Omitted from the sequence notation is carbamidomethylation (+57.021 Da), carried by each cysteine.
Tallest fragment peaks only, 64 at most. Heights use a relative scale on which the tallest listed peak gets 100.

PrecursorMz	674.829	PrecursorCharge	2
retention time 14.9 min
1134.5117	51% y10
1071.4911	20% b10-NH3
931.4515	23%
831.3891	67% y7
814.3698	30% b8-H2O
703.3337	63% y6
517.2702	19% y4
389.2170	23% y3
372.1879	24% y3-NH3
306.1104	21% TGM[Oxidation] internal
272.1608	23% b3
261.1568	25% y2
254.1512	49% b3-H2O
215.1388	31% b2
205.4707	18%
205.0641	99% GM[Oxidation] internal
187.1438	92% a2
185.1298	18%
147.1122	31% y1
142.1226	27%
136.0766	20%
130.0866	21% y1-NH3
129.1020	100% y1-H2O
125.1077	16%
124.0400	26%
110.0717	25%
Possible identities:
#1 LTGM[Oxidation]VQDAQQNK, probability 0.99
Molecular formula: C54H93N17O21S; Cleavages seen: 8 of 11; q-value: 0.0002; Protein's organism: Escherichia coli

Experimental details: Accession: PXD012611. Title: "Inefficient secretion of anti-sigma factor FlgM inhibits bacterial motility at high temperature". The sample originates from Escherichia coli. Experimental condition: run type: fraction series; material: cells; pool: peptides of all growth temperatures (37°C and 42°C); extract: high pH reversed-phase peptide fraction. The proteins had been digested by trypsin. Acquired on Q Exactive.